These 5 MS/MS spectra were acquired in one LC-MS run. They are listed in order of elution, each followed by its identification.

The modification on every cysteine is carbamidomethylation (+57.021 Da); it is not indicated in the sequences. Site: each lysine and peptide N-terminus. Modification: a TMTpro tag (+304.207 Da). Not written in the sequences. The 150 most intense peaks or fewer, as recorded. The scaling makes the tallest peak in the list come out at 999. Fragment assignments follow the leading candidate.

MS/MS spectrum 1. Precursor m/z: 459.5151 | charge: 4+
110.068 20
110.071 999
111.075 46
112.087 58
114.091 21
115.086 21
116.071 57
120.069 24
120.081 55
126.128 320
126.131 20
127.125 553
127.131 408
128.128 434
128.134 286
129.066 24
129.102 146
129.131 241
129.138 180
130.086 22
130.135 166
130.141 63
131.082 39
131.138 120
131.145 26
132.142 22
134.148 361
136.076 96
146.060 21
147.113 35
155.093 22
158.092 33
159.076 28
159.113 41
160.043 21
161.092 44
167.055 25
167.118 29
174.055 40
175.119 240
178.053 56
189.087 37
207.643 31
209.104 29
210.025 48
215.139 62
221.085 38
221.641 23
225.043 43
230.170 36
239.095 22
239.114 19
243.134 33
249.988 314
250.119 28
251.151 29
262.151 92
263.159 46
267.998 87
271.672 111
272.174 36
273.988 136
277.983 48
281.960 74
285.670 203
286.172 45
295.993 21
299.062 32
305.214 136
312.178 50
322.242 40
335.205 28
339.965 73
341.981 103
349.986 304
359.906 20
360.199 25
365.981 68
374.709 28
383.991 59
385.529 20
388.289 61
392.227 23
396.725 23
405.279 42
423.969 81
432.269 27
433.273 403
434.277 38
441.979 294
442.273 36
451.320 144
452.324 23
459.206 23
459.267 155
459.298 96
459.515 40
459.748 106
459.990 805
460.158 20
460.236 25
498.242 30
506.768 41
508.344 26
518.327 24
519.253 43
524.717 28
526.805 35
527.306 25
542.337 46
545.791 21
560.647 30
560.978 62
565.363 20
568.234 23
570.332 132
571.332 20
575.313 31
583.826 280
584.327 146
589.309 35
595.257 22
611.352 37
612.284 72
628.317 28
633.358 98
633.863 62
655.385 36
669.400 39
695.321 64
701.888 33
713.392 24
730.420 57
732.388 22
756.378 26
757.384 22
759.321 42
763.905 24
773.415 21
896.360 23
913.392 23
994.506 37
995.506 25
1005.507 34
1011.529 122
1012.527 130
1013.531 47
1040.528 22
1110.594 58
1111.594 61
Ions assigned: y1 +R at 175.12; y2 +S at 262.15; y4 +QE at 519.25; y6^2 +TK at 526.81; y7^2 +N at 583.83; y8^2 +V at 633.36; y9^2 +H at 701.89; b1 +Q at 433.27; b2 +H at 570.33; b2^2 at 285.67; b3 +V at 669.40; b3^2 at 335.21; b4^2 +N at 392.23; y1-NH3 at 158.09; y7-NH3^2 at 575.31; a1 at 405.28; a2 at 542.34; precursor^4 at 459.52; Imm-H at 110.07; Imm-R-NH3 at 112.09; intact tag at 305.21; tag reporter at 126.13; tag reporter at 126.13; tag reporter at 127.13; tag reporter at 127.13; tag reporter at 128.13; tag reporter at 128.13; tag reporter at 129.13; tag reporter at 129.14; tag reporter at 130.14; tag reporter at 130.14; tag reporter at 131.14; tag reporter at 131.15; tag reporter at 132.14; tag reporter at 134.15; Imm-H M+1 at 111.08; b2^2 M+1 at 286.17; b1 M+1 at 434.28; y6^2 M+1 at 527.31; b2 M+1 at 571.33; y7^2 M+1 at 584.33; y8^2 M+1 at 633.86
Sequence: QHVNTKQESR, 99%
Elemental formula: C65[13C]14H133N21[15N]4O24 | Bonds covered: 7 of 9 | Order not shown by the fragments: T5-K6, Q7-E8

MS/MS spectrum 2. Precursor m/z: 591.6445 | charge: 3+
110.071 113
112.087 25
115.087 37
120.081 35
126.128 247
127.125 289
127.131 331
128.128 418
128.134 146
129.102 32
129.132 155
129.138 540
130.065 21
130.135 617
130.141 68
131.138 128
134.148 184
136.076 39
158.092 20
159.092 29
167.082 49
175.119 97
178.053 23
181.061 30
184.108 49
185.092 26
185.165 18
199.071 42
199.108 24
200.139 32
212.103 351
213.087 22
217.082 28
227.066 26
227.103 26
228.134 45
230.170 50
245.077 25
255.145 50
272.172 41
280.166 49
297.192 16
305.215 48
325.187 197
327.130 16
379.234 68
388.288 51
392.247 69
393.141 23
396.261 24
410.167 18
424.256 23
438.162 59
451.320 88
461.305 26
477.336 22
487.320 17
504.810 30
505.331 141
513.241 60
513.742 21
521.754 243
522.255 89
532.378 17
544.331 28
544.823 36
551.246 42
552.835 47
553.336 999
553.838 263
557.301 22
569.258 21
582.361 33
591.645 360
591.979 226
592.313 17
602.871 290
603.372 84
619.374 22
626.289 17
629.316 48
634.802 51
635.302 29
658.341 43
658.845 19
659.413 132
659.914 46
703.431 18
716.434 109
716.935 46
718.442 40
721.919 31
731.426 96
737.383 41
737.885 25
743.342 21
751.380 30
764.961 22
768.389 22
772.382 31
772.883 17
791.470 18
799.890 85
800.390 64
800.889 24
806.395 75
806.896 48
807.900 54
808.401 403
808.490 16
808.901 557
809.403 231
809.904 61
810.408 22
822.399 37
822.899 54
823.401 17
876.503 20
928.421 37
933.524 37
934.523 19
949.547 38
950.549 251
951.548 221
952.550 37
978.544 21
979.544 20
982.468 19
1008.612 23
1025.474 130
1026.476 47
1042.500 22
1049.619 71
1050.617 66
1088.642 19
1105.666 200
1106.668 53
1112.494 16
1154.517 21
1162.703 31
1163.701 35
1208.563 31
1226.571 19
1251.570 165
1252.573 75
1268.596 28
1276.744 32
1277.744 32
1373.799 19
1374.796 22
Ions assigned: y1 +R at 175.12; y2 +P at 272.17; y5 +GNW at 629.32; y8 +PCR at 1042.50; y8^2 at 521.75; y10 +PE at 1268.60; y10^2 at 634.80; b1 +S at 392.25; b2 +I at 505.33; b4 +PE at 731.43; b9^2 at 658.34; b10^2 +W at 751.38; y1-NH3 at 158.09; y2-NH3 at 255.15; y6-NH3 at 768.39; y7-NH3 at 928.42; y8-NH3 at 1025.47; y8-NH3^2 at 513.24; y9-NH3 at 1154.52; y10-NH3 at 1251.57; y10-NH3^2 at 626.29; b2-H2O at 487.32; a2 at 477.34; a4 at 703.43; precursor^3 at 591.65; Imm-R-NH3 at 112.09; Imm-W at 159.09; intact tag at 305.22; tag reporter at 126.13; tag reporter at 127.13; tag reporter at 127.13; tag reporter at 128.13; tag reporter at 128.13; tag reporter at 129.13; tag reporter at 129.14; tag reporter at 130.14; tag reporter at 130.14; tag reporter at 131.14; tag reporter at 134.15; y8-NH3^2 M+1 at 513.74; y8^2 M+1 at 522.26; precursor^3 M+1 at 591.98; precursor^3 M+2 at 592.31; y10^2 M+1 at 635.30; b9^2 M+1 at 658.85; y8-NH3 M+1 at 1026.48; y10-NH3 M+1 at 1252.57
Sequence: SIPEPCRGNWPR, 99%
Elemental formula: C71[13C]7H122N22[15N]2O21S | Bonds covered: 7 of 11 | Order not shown by the fragments: P3-E4, P5-R7, G8-N9

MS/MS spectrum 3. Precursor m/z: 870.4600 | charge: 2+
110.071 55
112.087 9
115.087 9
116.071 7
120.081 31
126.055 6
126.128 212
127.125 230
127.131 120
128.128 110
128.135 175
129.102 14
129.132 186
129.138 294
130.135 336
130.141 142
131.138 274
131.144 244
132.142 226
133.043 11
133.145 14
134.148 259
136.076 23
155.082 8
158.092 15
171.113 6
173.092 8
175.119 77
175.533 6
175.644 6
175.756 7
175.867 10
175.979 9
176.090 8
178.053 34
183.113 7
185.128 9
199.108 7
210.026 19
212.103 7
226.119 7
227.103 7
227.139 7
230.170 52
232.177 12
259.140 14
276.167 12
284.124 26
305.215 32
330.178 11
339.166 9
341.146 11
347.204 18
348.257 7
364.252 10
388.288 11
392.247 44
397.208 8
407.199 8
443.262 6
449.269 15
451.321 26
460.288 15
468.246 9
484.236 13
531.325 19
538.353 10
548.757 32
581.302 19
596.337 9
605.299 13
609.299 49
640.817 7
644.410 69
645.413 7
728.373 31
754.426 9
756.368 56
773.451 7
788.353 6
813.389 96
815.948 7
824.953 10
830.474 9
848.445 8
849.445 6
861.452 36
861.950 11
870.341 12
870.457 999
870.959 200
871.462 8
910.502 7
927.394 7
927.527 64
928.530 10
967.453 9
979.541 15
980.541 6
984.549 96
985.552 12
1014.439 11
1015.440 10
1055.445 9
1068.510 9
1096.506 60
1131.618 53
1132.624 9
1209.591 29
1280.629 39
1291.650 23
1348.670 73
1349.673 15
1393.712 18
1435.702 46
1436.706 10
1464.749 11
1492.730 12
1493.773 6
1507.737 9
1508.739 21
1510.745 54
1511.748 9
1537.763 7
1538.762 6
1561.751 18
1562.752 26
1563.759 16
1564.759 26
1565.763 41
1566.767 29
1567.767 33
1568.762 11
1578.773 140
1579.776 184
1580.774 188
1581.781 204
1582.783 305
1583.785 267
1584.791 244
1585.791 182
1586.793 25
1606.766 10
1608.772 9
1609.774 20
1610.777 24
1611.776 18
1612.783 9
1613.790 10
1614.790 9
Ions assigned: y1 +R at 175.12; y2 +T at 276.17; y3 +A at 347.20; y4 +L at 460.29; y5 +A at 531.33; y6 +L at 644.41; y7 +E at 773.45; y8 +G at 830.47; y9 +P at 927.53; y10 +G at 984.55; y11 +F at 1131.62; y12 +C at 1291.65; y13 +G at 1348.67; b1 +S at 392.25; b2 +G at 449.27; b3 +C at 609.30; b4 +F at 756.37; b5 +G at 813.39; b8 +PGE at 1096.51; b9 +L at 1209.59; b10 +A at 1280.63; b11 +L at 1393.71; b12 +A at 1464.75; y1-NH3 at 158.09; y2-NH3 at 259.14; y3-NH3 at 330.18; y4-NH3 at 443.26; y9-NH3 at 910.50; a1 at 364.25; a3 at 581.30; a4 at 728.37; a8 at 1068.51; precursor-H2O^2 at 861.45; precursor^2 at 870.46; internal GPG at 212.10; internal PGE at 284.12; internal GPGE at 341.15; internal PGEL at 397.21; internal PGELA at 468.25; Imm-R-NH3 at 112.09; Imm-F at 120.08; Imm-C(cam) at 133.04; intact tag at 305.22; tag reporter at 126.13; tag reporter at 127.13; tag reporter at 127.13; tag reporter at 128.13; tag reporter at 128.14; tag reporter at 129.13; tag reporter at 129.14; tag reporter at 130.14; tag reporter at 130.14; tag reporter at 131.14; tag reporter at 131.14; tag reporter at 132.14; tag reporter at 133.15; tag reporter at 134.15; y6 M+1 at 645.41; precursor-H2O^2 M+1 at 861.95; precursor^2 M+1 at 870.96; precursor^2 M+2 at 871.46; y9 M+1 at 928.53; y10 M+1 at 985.55; y11 M+1 at 1132.62; y13 M+1 at 1349.67
Sequence: SGCFGPGELALATR, 99%
Elemental formula: C69[13C]7H123N19[15N]2O23S | Bonds covered: 13 of 13 | Order not shown by the fragments: none
Further peaks fit a co-eluting peptide: M(+15.99)ACEDQFTNLVPQTDSK/3 at m/z 870.10, with y1 at 451.32; y2 at 538.35; y4 at 754.43; b5 at 927.39; y6 at 979.54; b6 at 1055.45

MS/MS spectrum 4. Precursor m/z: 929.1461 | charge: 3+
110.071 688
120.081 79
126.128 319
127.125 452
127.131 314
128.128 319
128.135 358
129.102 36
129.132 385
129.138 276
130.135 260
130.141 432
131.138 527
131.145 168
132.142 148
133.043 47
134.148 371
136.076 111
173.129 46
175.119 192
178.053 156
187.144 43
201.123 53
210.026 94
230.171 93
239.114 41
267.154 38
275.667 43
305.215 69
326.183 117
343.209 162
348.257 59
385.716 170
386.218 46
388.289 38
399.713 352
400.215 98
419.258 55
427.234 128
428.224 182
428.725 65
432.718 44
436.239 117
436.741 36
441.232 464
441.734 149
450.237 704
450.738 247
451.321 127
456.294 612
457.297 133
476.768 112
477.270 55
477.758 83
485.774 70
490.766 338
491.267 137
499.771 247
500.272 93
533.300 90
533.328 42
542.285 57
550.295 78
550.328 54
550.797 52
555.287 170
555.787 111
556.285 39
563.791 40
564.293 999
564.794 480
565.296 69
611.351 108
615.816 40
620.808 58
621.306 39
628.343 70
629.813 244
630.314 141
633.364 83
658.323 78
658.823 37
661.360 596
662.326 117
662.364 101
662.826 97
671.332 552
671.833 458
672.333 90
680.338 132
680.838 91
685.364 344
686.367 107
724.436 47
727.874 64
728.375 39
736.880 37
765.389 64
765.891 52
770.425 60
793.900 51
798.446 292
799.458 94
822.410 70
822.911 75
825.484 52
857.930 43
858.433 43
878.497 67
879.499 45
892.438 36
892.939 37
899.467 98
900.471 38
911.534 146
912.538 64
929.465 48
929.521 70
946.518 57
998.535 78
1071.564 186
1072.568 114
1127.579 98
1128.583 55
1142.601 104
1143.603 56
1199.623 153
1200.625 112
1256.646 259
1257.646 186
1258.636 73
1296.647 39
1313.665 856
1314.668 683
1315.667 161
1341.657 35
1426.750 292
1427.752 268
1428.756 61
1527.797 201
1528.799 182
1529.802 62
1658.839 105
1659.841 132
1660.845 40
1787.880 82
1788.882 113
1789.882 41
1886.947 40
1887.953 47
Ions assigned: y1 +R at 175.12; y3 +PA at 343.21; y4 +L at 456.29; y6 +GD at 628.34; y7 +G at 685.36; y8 +I at 798.45; y9 +I at 911.53; y10 +C at 1071.56; y11 +A at 1142.60; y12 +G at 1199.62; y13 +G at 1256.65; y14 +G at 1313.67; y15 +L at 1426.75; y16 +T at 1527.80; y17 +M at 1658.84; y18 +E at 1787.88; y19 +V at 1886.95; b1 +N at 419.26; b2 +N at 533.30; b3 +Q at 661.36; b4^2 +H at 399.71; b5 +T at 899.47; b5^2 at 450.24; b6 +V at 998.54; b6^2 at 499.77; b7 +E at 1127.58; b7^2 at 564.29; b8^2 +M at 629.81; b9^2 +T at 680.34; b10^2 +L at 736.88; b11^2 +G at 765.39; b12^2 +G at 793.90; b13^2 +G at 822.41; b14^2 +A at 857.93; y3-NH3 at 326.18; y14-NH3 at 1296.65; b5-H2O^2 at 441.23; b6-H2O^2 at 490.77; b7-H2O^2 at 555.29; b8-H2O^2 at 620.81; b9-H2O at 1341.66; b9-H2O^2 at 671.33; b10-H2O^2 at 727.87; a3 at 633.36; internal TV-CO at 173.13; internal TV at 201.12; internal HT at 239.11; Imm-H at 110.07; Imm-C(cam) at 133.04; intact tag at 305.22; tag reporter at 126.13; tag reporter at 127.13; tag reporter at 127.13; tag reporter at 128.13; tag reporter at 128.14; tag reporter at 129.13; tag reporter at 129.14; tag reporter at 130.14; tag reporter at 130.14; tag reporter at 131.14; tag reporter at 131.15; tag reporter at 132.14; tag reporter at 134.15; b4^2 M+1 at 400.22; b5-H2O^2 M+1 at 441.73; b5^2 M+1 at 450.74; y4 M+1 at 457.30; b6-H2O^2 M+1 at 491.27; b6^2 M+1 at 500.27; b7-H2O^2 M+1 at 555.79; b7-H2O^2 M+2 at 556.29; b7^2 M+1 at 564.79; b7^2 M+2 at 565.30; b8-H2O^2 M+1 at 621.31; b8^2 M+1 at 630.31; b3 M+1 at 662.36; b9-H2O^2 M+1 at 671.83; b9-H2O^2 M+2 at 672.33; b9^2 M+1 at 680.84; y7 M+1 at 686.37; b10-H2O^2 M+1 at 728.38; b11^2 M+1 at 765.89; b13^2 M+1 at 822.91; b14^2 M+1 at 858.43; b5 M+1 at 900.47; y9 M+1 at 912.54; y10 M+1 at 1072.57; b7 M+1 at 1128.58; y11 M+1 at 1143.60; y12 M+1 at 1200.63; y13 M+1 at 1257.65; y14 M+1 at 1314.67; y14 M+2 at 1315.67; y15 M+1 at 1427.75; y15 M+2 at 1428.76; y16 M+1 at 1528.80; y16 M+2 at 1529.80; y17 M+1 at 1659.84; y17 M+2 at 1660.85; y18 M+1 at 1788.88; y18 M+2 at 1789.88; y19 M+1 at 1887.95
Sequence: NNQHTVEMTLGGGACIIGGDLPAR, 90%
Elemental formula: C110[13C]7H194N34[15N]2O38S2 | Bonds covered: 21 of 23 | Order not shown by the fragments: G19-D20, P22-A23

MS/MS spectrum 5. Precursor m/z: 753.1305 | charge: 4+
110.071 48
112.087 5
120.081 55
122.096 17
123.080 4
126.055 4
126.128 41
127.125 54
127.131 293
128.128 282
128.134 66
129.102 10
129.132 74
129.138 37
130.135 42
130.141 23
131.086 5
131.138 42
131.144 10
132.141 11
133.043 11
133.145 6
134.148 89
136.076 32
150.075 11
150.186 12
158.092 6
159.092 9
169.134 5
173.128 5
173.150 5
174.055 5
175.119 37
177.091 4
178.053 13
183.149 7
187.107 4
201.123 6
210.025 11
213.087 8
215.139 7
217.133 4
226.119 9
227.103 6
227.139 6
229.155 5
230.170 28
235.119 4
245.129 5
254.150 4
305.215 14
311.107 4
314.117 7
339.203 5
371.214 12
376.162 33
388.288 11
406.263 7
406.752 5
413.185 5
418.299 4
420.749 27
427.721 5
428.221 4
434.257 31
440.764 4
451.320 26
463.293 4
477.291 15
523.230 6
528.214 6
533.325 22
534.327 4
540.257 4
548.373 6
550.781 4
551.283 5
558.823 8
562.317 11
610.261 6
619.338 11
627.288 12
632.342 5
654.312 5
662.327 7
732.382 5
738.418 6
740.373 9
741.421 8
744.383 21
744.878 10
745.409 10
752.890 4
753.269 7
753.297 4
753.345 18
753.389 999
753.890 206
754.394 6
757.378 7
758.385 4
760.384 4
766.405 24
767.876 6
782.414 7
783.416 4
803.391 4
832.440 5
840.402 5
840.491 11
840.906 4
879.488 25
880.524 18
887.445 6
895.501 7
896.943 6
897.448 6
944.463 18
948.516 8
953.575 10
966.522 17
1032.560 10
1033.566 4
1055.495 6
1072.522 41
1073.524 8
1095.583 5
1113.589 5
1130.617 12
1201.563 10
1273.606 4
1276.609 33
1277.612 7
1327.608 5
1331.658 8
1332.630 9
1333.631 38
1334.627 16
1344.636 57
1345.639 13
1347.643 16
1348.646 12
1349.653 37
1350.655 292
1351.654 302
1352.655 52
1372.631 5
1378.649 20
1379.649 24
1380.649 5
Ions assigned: y1 +R at 175.12; y6 at 782.41; y7 +I at 895.50; y8 +H at 1032.56; y13^2 at 760.38; y14^2 +C at 840.40; y15^2 +L at 896.94; b1 +L at 418.30; b2 +D at 533.33; b4 +PD at 745.41; b5 +S at 832.44; y1-NH3 at 158.09; Imm-H at 110.07; Imm-R-NH3 at 112.09; Imm-C(cam) at 133.04; intact tag at 305.22; tag reporter at 126.13; tag reporter at 127.13; tag reporter at 127.13; tag reporter at 128.13; tag reporter at 128.13; tag reporter at 129.13; tag reporter at 129.14; tag reporter at 130.14; tag reporter at 130.14; tag reporter at 131.14; tag reporter at 131.14; tag reporter at 132.14; tag reporter at 133.15; tag reporter at 134.15; b2 M+1 at 534.33; y6 M+1 at 783.42; y14^2 M+1 at 840.91; y15^2 M+1 at 897.45; y8 M+1 at 1033.57
Sequence: LDPDSGQTVLCGMGELHIEIIHDR, 90%
Elemental formula: C122[13C]7H210N34[15N]2O42S2 | Bonds covered: 11 of 23 | Order not shown by the fragments: P3-D4, G6-V9, G12-L16, E19-D23

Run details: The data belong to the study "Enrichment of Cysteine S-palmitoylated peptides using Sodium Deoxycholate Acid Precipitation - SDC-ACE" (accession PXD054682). Organisms in this study: Acyrthosiphon pisum and Mus musculus. The study introduces SDC-ACE, an enrichment method for S-palmitoylated peptides based on their co-precipitation with sodium deoxycholate under acidic conditions. It is applied to mouse brain, to six mouse tissues compared by TMTpro labelling, and to brains of diabetic db/db mice versus wild type. Experimental condition: material: tissue membrane protein fraction (pooled TMT mix of six tissues); tmt channels: kidney, heart, brain, liver, brown adipose tissue, white adipose tissue (2 replicates each), tissue mixture; extract: SDC-ACE enriched de-palmitoylated peptides; method: TMTpro labelling, high pH RP fractionation, Orbitrap Exploris 480, HCD; fraction: high pH fraction 04. Proteolysis was carried out with trypsin. Fragmentation was done with HCD.